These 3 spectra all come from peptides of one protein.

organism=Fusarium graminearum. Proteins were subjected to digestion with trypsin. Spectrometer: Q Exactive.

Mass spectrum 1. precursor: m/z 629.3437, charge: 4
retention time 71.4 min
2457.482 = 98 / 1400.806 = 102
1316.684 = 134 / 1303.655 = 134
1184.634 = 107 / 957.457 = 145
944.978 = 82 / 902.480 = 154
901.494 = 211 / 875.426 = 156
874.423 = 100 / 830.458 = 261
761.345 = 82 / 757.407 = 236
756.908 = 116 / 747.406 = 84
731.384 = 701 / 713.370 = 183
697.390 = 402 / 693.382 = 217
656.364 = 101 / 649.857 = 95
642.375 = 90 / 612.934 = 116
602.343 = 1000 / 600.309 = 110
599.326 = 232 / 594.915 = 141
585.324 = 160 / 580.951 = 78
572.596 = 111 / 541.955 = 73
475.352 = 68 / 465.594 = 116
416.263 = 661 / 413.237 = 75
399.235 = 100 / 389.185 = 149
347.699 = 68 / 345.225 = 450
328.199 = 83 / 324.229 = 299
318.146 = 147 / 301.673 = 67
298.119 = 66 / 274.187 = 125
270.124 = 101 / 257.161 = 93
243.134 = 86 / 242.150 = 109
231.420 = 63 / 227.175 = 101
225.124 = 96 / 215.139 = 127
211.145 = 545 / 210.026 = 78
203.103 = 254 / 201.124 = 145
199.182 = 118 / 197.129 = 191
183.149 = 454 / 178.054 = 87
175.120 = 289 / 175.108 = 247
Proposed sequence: TTPLILFFQHSNLTAVEWAAVR
Posterior probability: 99%
Marked peaks: 175.11 is a(2), 175.12 is y(1), 183.15 is internal PL-CO, 197.13 is internal LT-H2O, 199.18 is internal LI-CO, 203.10 is b(2), 211.15 is internal PL, 215.14 is internal LT, 227.18 is internal LI, 242.15 is internal AAV, 257.16 is y(2)-NH3, 274.19 is y(2), 301.67 is y(5)++, 324.23 is internal PLI, 328.20 is y(3)-NH3, 345.23 is y(3), 399.24 is y(4)-NH3, 413.24 is b(4), 416.26 is y(4), 585.32 is y(5)-NH3, 602.34 is y(5), 649.86 is y(12)-H2O++, 713.37 is y(6)-H2O, 731.38 is y(6), 756.91 is b(13)++, 830.46 is y(7), 901.49 is y(8), 1316.68 is y(12)

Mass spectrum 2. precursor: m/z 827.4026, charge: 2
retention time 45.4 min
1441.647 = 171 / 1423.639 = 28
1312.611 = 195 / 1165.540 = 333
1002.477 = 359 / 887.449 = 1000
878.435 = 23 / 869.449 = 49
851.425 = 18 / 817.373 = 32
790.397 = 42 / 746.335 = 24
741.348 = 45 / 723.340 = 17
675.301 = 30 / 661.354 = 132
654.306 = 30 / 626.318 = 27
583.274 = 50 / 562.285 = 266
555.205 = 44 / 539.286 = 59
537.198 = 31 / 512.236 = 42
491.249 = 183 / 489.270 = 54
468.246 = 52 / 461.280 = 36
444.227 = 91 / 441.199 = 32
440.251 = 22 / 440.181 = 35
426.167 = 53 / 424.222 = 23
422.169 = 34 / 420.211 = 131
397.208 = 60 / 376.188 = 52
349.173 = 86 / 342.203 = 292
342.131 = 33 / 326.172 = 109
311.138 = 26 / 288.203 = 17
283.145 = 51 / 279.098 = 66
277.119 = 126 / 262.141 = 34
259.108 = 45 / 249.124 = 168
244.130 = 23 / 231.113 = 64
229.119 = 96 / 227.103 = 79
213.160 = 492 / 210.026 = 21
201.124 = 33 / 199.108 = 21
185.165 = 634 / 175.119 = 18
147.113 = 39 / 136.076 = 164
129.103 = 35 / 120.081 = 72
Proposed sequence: LVEFYDPEVAAASDK
Posterior probability: 99%
Marked peaks: 120.08 is imm. F, 129.10 is y(1)-H2O, 136.08 is imm. Y, 147.11 is y(1), 185.17 is a(2), 199.11 is internal PE-CO, 201.12 is internal VE-CO, 213.16 is b(2), 227.10 is internal PE, 229.12 is internal VE, 244.13 is y(2)-H2O, 249.12 is internal EF-CO, 259.11 is internal EF-H2O, 262.14 is y(2), 277.12 is internal EF, 279.10 is internal YD, 283.15 is internal FY-CO, 311.14 is internal FY, 326.17 is internal PEV, 342.13 is internal DPE, 342.20 is b(3), 349.17 is y(3), 376.19 is internal VEF, 397.21 is internal PEVA, 420.21 is y(4), 422.17 is internal EFY-H2O, 426.17 is internal FYD, 440.18 is internal EFY, 441.20 is internal DPEV, 444.23 is y(9)++, 461.28 is a(4), 468.25 is internal PEVAA, 489.27 is b(4), 491.25 is y(5), 539.29 is internal PEVAAA, 562.29 is y(6), 583.27 is y(11)++, 661.35 is y(7), 790.40 is y(8), 887.45 is y(9), 1002.48 is y(10), 1165.54 is y(11), 1312.61 is y(12), 1423.64 is y(13)-H2O, 1441.65 is y(13)

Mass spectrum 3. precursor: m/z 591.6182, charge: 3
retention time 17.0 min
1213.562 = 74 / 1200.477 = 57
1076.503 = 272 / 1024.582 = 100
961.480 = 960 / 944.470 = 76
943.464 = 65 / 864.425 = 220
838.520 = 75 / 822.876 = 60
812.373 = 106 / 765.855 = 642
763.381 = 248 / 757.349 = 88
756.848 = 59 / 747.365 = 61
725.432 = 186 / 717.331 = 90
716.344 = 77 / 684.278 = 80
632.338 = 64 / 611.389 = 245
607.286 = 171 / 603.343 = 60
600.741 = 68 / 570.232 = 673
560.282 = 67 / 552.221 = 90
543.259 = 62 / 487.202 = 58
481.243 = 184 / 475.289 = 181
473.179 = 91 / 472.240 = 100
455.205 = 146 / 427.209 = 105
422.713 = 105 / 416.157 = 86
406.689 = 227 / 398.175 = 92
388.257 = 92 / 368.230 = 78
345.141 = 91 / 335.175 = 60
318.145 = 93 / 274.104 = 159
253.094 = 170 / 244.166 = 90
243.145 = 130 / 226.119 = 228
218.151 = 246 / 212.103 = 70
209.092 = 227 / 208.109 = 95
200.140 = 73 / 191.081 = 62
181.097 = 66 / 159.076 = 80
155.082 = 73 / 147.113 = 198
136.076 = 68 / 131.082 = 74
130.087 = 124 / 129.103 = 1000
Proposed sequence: KNPGYHDPTC[Carbamidomethyl]QSGLAK
Posterior probability: 99%
Marked peaks: 129.10 is y(1)-H2O, 130.09 is y(1)-NH3, 136.08 is imm. Y, 147.11 is y(1), 155.08 is internal PG, 200.14 is y(2)-H2O, 212.10 is internal NP, 218.15 is y(2), 226.12 is b(2)-NH3, 243.15 is b(2), 253.09 is internal HD, 318.15 is internal PGY, 388.26 is y(4), 398.18 is b(7)-NH3++, 406.69 is b(7)++, 416.16 is internal YHD, 455.21 is internal PGYH, 472.24 is y(9)-H2O++, 473.18 is internal GYHD, 475.29 is y(5), 481.24 is y(9)++, 543.26 is b(5)-NH3, 560.28 is b(5), 570.23 is internal PGYHD, 603.34 is y(6), 607.29 is y(11)++, 717.33 is y(13)++, 756.85 is y(14)-H2O++, 757.35 is y(14)-NH3++, 763.38 is y(7), 765.86 is y(14)++, 812.37 is b(7), 822.88 is y(15)++, 864.43 is y(8), 943.46 is y(9)-H2O, 944.47 is y(9)-H2O 13C, 961.48 is y(9), 1076.50 is y(10), 1213.56 is y(11)

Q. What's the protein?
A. Ribosomal protein YmL11, mitochondrial (FUG_LOCUS55406, A0A2H3FNG9, Gibberella zeae).

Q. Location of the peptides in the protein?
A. TTPLILFFQHSNLTAVEWAAVR (82-103), LVEFYDPEVAAASDK (147-161), KNPGYHDPTCQSGLAK (238-253).

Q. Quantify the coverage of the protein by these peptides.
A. 53 out of 333 residues (16%).